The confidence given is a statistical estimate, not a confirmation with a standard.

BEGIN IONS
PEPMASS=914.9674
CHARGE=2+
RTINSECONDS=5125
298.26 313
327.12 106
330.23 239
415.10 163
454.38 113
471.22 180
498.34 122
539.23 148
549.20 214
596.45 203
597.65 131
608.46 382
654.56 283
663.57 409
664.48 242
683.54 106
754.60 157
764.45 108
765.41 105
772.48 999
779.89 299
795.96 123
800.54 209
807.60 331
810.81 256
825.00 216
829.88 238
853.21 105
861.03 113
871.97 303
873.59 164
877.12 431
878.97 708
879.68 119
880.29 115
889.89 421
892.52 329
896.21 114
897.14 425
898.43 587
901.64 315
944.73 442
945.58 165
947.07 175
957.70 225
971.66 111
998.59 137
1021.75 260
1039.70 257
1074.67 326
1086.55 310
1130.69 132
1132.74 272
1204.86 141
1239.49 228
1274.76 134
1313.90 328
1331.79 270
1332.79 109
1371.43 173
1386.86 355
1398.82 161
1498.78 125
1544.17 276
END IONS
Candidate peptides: {"SQNIITDSSSLNAEAIR(+10)": "98%"}
Theoretical neutral mass: 1827.9202 Da; Cleavages seen: 7 of 16; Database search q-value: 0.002; Source protein: Spectrin beta chain, non-erythrocytic 1 (Sptbn1, Q62261); Position in protein: 1548-1564; Neutral mass: 1827.920 Da
Assignments: b7 at 772.48 | y13 at 1386.86 | y15++ at 807.60 | y2 at 298.26 | b13 at 1331.79 | y10-H2O at 1039.70 | b3 at 330.23 | b7-H2O at 754.60 | b5-NH3 at 539.23 | y4 at 498.34 | b13 isotope at 1332.79 | y6 at 683.54

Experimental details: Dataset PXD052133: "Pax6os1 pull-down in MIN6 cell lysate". Taxonomy: Mus musculus. Sample details: strain: MIN6; material: cell lysate; treatment: RNA pull-down; bait: Pax6os1 (heavy) mixed with Slc16a1 3' UTR control (light). Proteins were digested with trypsin. The peptide ions were fragmented by CID; the mass spectrometer was Orbitrap Fusion. The fragment scans are low resolution (about ±0.5 m/z).